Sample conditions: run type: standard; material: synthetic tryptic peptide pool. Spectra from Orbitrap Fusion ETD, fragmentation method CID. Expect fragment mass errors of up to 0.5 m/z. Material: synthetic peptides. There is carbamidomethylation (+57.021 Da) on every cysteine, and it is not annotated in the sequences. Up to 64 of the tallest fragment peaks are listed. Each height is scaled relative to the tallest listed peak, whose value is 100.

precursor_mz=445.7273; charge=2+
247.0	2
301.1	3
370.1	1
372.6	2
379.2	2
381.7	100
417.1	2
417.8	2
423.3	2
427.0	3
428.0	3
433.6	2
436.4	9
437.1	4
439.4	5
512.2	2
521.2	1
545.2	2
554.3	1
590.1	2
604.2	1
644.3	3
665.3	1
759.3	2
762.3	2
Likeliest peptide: GAPGSAAGFR - very strong
Modifications: none; Monoisotopic mass: 889.4406 Da; Precursor error: -0.6 ppm; Neutral mass: 889.440 Da; Cleavage: one end was not made by the enzyme; Order not fixed by the main ion series: P3-S5, G8-R10
Fragment assignments: b5 = 370.1; y8-H2O^2 = 372.6; y3 = 379.2; y8^2 = 381.7; y9^2 = 417.1; precursor-H2O^2 = 436.4; b7 = 512.2